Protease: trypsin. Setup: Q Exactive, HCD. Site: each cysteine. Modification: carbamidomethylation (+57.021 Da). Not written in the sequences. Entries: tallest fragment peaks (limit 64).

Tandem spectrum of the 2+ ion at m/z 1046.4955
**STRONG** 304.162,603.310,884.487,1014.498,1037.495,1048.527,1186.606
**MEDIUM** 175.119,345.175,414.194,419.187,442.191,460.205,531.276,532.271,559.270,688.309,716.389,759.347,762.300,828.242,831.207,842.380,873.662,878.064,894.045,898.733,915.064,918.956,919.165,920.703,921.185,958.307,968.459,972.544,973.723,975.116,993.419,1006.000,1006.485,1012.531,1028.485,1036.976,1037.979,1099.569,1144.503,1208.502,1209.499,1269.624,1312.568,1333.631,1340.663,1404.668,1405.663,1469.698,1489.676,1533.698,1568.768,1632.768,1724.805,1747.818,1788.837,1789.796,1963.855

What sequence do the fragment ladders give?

The precursor's neutral mass is 2090.976 Da, given m/z 1046.4955 and charge 2+.

Here is the y series, read from the C-terminus and starting from water plus a proton (19.018):
y1 175.119: +156.101 = R
y2 304.162: +129.043 = E
y3 419.187: +115.025 = D
y4 532.271: +113.084 = L/I
y5 603.310: +71.039 = A
y6 716.389: +113.079 = L/I
y8 884.487: +168.098 = a gap that could be A + P
y9 1012.531: +128.044 = Q
y10 1099.569: +87.038 = S
y11 1186.606: +87.037 = S
y12 1333.631: +147.025 = M(+15.99)
y13 1404.668: +71.037 = A
y14 1533.698: +129.030 = E
y15 1632.768: +99.070 = V
y? 1963.855: +331.087 = a gap of unknown composition
Subtracting the last y ion from MH+: 128.13 = K

b series (read from the N-terminus; start 1.007, a proton):
b? 345.175: +344.168 = a gap of unknown composition
b? 460.205: +115.030 = D
b? 559.270: +99.065 = V
b? 688.309: +129.039 = E
b? 759.347: +71.038 = A
b? 993.419: +234.072 = a gap that could be M(+15.99) + S
b? 1208.502: +215.083 = a gap that could be N + T, or Q + S
b? 1489.676: +281.174 = a gap of unknown composition
b? 1788.837: +299.161 = a gap that could be L/I + W
From the final b ion to the whole peptide (MH+ minus water): 285.14 = a gap that could be E + R, or V + W

The complement of y 1963.855 lies 216.04 from b 345.175: a gap of unknown composition

These steps get as far as K(216.04 Da)DVEAM(ox)SSQ(168.098 Da)LALDER, leaving the gaps open. Any L could be I.

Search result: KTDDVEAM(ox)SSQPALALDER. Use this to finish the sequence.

216.04: TD, 216.075 by calculation
168.098: PA, 168.090 by calculation
Calculated mass 2090.979 Da; observed 2090.976 Da.

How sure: 99%
Peak identities: 1014.498 (precursor-CH4SO(2+)), 304.162 (y_2), 884.487 (y_8), 1186.606 (y_11), 603.310 (y_5), 1037.495 (precursor-H2O(2+)), 460.205 (b_4), 175.119 (y_1), 559.270 (b_5), 1533.698 (y_14), 1037.979 (precursor-NH3(2+)), 1099.569 (y_10), 1333.631 (y_12), 1405.663 (y_13 M+1), 759.347 (b_7), 688.309 (b_6), 1209.499 (b_11 M+1), 1404.668 (y_13), 1012.531 (y_9), 419.187 (y_3), 1208.502 (b_11), 532.271 (y_4), 1144.503 (b_11-CH4SO), 345.175 (b_3), 1632.768 (y_15), 716.389 (y_6), 993.419 (b_9), 531.276 (a_5), 442.191 (b_4-H2O), 1489.676 (b_14), 842.380 (b_8-CH4SO), 1788.837 (b_17), 1963.855 (y_18), 1747.818 (y_16)